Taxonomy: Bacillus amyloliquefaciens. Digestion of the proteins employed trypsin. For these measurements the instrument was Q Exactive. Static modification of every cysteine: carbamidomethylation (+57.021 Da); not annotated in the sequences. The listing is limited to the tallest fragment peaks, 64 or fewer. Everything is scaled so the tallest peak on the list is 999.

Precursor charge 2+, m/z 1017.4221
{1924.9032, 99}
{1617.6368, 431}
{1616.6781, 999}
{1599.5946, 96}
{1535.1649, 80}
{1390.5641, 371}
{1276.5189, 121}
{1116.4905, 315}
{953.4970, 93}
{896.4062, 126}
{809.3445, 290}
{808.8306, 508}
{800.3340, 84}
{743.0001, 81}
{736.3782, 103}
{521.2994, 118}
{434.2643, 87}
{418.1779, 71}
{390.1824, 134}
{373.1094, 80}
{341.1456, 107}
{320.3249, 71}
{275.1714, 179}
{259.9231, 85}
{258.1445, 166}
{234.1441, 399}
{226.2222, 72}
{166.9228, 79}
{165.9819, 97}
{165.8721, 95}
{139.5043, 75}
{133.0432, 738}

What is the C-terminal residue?
That is lysine (K).

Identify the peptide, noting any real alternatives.
SGLCPENCGYCSQSSISK
Assignment confidence: 0.99

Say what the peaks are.
y2 +SK 234.14, y4 +SI 434.26, y5 +S 521.30, y7 +SQ 736.38, y8 +C 896.41, y10 +GY 1116.49, y11 +C 1276.52, y12 +N 1390.56, y14 +PE 1616.68, y14(2+) 808.83, b3 +SGL 258.14, b4 +C 418.18, y14-NH3(2+) 800.33, internal PEN 341.15, C(cam) immonium 133.04

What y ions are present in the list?
y2, y4, y5, y7, y8, y10, y11, y12 and y14.

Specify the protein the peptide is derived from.
Biotin synthase (bioB, Q70JZ1), residues 62 to 79.

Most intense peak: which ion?
The signal at m/z 1616.6781 is annotated y14: the last 14 residues (PENCGYCSQSSISK), charge 1+.